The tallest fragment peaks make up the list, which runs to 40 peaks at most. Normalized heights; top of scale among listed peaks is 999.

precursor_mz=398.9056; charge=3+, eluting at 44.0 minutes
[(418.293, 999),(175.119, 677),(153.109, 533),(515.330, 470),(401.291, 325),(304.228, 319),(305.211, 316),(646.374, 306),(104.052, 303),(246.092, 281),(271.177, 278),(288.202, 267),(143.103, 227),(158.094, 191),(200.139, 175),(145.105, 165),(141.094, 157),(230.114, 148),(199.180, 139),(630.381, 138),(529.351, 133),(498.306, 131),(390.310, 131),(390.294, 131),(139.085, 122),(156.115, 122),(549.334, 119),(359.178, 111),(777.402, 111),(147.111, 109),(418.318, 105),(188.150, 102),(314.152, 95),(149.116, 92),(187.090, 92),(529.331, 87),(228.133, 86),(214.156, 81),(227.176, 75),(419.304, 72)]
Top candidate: [iTRAQ8plex]-LMMNLLR 99%
Mods: an iTRAQ 8-plex tag on the N-terminus | Calculated monoisotopic mass: 1193.6931 Da | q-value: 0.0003 | Measured neutral mass: 1193.695 Da | Stretches of unproven order: none
Ions assigned:
[(418.293, 999) b1,(175.119, 677) y1,(153.109, 533) none,(515.330, 470) y4,(401.291, 325) y3,(304.228, 319) none,(305.211, 316) tag ion,(646.374, 306) y5,(104.052, 303) imm. M,(246.092, 281) internal MN,(271.177, 278) y2-17,(288.202, 267) y2,(143.103, 227) none,(158.094, 191) y1-17,(200.139, 175) internal NL-28,(145.105, 165) none,(141.094, 157) none,(230.114, 148) none,(199.180, 139) internal LL-28,(630.381, 138) none,(529.351, 133) none,(498.306, 131) y4-17,(390.310, 131) none,(390.294, 131) none,(139.085, 122) none,(156.115, 122) none,(549.334, 119) b2,(359.178, 111) none,(777.402, 111) y6,(147.111, 109) none,(418.318, 105) none,(188.150, 102) none,(314.152, 95) none,(149.116, 92) none,(187.090, 92) none,(529.331, 87) none,(228.133, 86) internal NL,(214.156, 81) none,(227.176, 75) internal LL,(419.304, 72) none]

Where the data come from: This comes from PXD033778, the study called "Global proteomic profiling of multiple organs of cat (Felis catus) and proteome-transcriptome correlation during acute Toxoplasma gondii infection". The sample was sourced from Felis catus. The enzyme used for digestion was trypsin. What were the spectra measured on? TripleTOF 5600.